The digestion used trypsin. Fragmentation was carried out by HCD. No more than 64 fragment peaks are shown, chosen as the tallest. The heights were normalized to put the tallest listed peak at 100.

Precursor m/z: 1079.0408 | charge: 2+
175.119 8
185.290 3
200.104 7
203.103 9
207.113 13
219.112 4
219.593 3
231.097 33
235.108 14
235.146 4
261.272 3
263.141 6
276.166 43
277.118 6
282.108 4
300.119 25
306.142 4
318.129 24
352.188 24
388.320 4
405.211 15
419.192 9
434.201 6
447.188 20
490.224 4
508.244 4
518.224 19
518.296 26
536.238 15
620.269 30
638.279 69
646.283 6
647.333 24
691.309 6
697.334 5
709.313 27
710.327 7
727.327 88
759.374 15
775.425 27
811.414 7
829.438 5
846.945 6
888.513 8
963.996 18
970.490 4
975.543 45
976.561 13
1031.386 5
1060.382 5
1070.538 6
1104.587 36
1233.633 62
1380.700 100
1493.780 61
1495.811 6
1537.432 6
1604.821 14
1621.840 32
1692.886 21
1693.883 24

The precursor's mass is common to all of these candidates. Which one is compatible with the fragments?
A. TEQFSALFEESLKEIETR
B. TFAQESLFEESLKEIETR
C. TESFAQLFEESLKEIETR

Which one? C, TESFAQLFEESLKEIETR.

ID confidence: 99%
Peak identities: 175.119 y1+, 276.166 y2+, 405.211 y3+, 518.296 y4+, 647.333 y5+, 775.425 y6+, 888.513 y7+, 975.543 y8+, 1104.587 y9+, 1233.633 y10+, 1380.700 y11+, 1493.780 y12+, 1621.840 y13+, 811.414 y13++, 1692.886 y14+, 846.945 y14++, 963.996 y16++, 231.097 b2+, 318.129 b3+, 536.238 b5+, 1604.821 y13-NH3+, 300.119 b3-H2O+, 447.188 b4-H2O+, 518.224 b5-H2O+, 646.283 b6-H2O+, 759.374 b7-H2O+, 203.103 a2+, 1070.538 prec-NH3++, 200.104 int(AQ), 207.113 int(SF-CO), 219.112 int(FA), 235.108 int(SF), 277.118 int(FE), 306.142 int(SFA), 434.201 int(SFAQ), 1693.883 y14+ 13C